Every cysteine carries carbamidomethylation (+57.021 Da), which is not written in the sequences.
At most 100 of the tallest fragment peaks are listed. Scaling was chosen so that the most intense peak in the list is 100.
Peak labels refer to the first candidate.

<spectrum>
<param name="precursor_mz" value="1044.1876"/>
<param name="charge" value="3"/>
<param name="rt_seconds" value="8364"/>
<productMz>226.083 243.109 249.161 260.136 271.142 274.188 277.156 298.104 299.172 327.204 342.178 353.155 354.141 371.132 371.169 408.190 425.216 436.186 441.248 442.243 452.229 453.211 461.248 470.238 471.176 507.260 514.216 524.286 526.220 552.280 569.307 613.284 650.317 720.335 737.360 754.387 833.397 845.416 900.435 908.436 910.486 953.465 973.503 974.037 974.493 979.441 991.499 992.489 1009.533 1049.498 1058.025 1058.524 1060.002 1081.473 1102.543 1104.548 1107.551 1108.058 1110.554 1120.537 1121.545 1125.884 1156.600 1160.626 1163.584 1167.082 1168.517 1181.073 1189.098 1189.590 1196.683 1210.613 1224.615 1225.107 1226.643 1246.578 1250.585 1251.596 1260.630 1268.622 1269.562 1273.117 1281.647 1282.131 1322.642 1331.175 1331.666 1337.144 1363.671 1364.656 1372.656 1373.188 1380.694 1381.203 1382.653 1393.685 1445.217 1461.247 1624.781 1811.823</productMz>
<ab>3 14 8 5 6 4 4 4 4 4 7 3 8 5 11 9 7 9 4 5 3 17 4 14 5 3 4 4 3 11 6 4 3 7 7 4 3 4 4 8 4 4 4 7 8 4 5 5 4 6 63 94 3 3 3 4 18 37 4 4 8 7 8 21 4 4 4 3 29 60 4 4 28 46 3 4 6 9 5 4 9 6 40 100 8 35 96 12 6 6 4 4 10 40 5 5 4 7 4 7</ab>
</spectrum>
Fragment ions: 226.083 b_3-NH3; 243.109 b_3; 299.172 internal AQV; 327.204 internal QVV; 353.155 b_4-H2O; 354.141 b_4-NH3; 371.169 b_4; 441.248 internal QVVN; 442.243 a_5; 452.229 b_5-H2O; 453.211 b_5-NH3; 461.248 y_4; 470.238 b_5; 552.280 b_6-NH3; 569.307 b_6; 737.360 b_8-NH3; 754.387 b_8; 900.435 b_9-NH3; 1049.498 y_19-NH3^2+; 1058.025 y_19^2+; 1058.524 y_19^2+ iso1; 1102.543 y_10-NH3; 1107.551 y_20^2+; 1108.058 y_20^2+ iso1; 1189.098 y_21^2+; 1189.590 y_21^2+ iso1; 1224.615 y_22^2+; 1225.107 y_22^2+ iso1; 1226.643 b_12; 1273.117 y_23-NH3^2+; 1281.647 y_23^2+; 1322.642 y_24-NH3^2+; 1331.175 y_24^2+; 1331.666 y_24^2+ iso1; 1380.694 y_25^2+; 1393.685 y_13-NH3
Sequence: GNAQVVNAYVPLSEMFGYATSLRSNTQGR
Chance of being right: 0.90
Modified residues: none | Formula: C135H212N40O44S | Monoisotopic mass: 3129.5302 Da | Error: +3.4 ppm | Share of listed intensity explained: 60% | Cleavages seen: 10 of 28 | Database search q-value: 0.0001 | Precursor neutral mass: 3129.541 Da | Order taken from the database: G1-A3, P11-L12, S13-N25, T26-R29

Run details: Derived from Staphylococcus aureus. Recorded for this sample: material: cytoplasmic proteins; method: label-free nanoLC-MS/MS. Protease: trypsin.